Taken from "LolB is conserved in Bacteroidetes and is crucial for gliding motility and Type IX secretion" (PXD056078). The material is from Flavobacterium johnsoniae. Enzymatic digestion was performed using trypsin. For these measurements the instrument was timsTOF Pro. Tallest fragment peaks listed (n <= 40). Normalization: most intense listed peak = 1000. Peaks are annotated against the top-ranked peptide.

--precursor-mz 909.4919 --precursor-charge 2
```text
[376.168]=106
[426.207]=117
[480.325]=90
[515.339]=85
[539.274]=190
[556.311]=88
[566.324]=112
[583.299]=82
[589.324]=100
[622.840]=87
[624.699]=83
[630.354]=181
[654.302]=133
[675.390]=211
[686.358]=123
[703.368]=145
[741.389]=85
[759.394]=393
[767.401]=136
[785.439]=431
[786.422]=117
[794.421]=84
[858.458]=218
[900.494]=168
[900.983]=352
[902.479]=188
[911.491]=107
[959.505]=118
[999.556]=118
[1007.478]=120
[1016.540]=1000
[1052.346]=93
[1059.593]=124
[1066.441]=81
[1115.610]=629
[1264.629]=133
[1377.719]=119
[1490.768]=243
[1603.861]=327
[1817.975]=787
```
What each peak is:
515.339 → y_4+
539.274 → b_5-NH3+
556.311 → b_5+
622.840 → y_11-H2O++
630.354 → y_5+
686.358 → b_6-NH3+
703.368 → b_6+
741.389 → y_6-H2O+
759.394 → y_6+
858.458 → y_7+
900.494 → precursor-H2O++
900.983 → precursor-NH3++
959.505 → y_8+
1016.540 → y_9+
1059.593 → b_10+
1115.610 → y_10+
1490.768 → y_13+
1603.861 → y_14+
1817.975 → precursor+
Ranking:
  ITINNFVGTVEDINLR: 0.99
Modifications: none
Elemental formula: C80H132N22O26
Theoretical neutral mass: 1816.9683 Da
Precursor error: +0.5 ppm
Share of listed intensity explained: 66%
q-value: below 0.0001
Source protein: Mechanosensitive ion channel (SAMN05444388_10437, A0A1M5M3Q8)
Location: 123-138
Species: Flavobacterium johnsoniae
Neutral mass: 1816.969 Da
Stretches of unproven order: I1-T2, I13-R16